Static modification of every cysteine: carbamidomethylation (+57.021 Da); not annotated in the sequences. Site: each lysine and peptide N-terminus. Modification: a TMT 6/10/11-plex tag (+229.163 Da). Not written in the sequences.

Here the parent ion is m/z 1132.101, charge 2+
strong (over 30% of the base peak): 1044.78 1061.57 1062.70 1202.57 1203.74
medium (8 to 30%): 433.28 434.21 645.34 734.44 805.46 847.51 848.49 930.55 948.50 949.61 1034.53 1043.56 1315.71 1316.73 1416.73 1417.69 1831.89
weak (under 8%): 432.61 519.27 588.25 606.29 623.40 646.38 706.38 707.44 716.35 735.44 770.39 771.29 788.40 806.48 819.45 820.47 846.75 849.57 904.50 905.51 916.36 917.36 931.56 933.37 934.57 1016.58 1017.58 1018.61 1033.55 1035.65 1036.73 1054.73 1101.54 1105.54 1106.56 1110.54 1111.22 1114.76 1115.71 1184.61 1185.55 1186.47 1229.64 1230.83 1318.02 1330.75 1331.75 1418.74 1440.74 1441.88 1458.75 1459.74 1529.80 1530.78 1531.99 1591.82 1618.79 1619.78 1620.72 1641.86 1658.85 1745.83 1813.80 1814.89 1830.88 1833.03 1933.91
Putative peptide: TTSSQLTLPATQCPDGK
Certainty: near certain, 99%
Modifications: only the fixed ones
Chemical formula: C90[13C]8H165N23[15N]2O33S
Calculated monoisotopic mass: 2262.1931 Da
Matched intensity: 54%
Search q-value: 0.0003
Observed mass: 2262.187 Da
Identified fragments:
433.28,y2
645.34,y4
805.46,y5
933.37,y6
1034.53,y7
1202.57,y9
1315.71,y10
1416.73,y11
1529.80,y12
1831.89,y15
519.27,b3
606.29,b4
734.44,b5
847.51,b6
948.50,b7
1061.57,b8
1229.64,b10
1330.75,b11
1458.75,b12
1618.79,b13
1830.88,b15
1017.58,y7-NH3
1184.61,y9-H2O
1185.55,y9-NH3
716.35,b5-H2O
930.55,b7-H2O
1043.56,b8-H2O
1440.74,b12-H2O
1441.88,b12-NH3
706.38,a5
819.45,a6
1033.55,a8
434.21,y2 M+1
646.38,y4 M+1
735.44,b5 M+1
806.48,y5 M+1
848.49,b6 M+1
934.57,y6 M+1
1035.65,y7 M+1
1186.47,y9-NH3 M+1
1833.03,y15 M+1

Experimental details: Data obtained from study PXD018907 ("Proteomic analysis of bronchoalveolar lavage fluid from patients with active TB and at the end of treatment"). Taxon: Homo sapiens. Conditions of this sample: material: bronchoalveolar lavage fluid supernatant; mixed groups: active TB pretreatment and end of treatment in one TMT set; extract: albumin and IgG depleted, C18 StageTip fractionated peptides; fraction: fraction 5. The protease here was trypsin. The fragmentation method was CID, and the measurements were made on Orbitrap Fusion Lumos. Fragment tolerance: 0.5 m/z.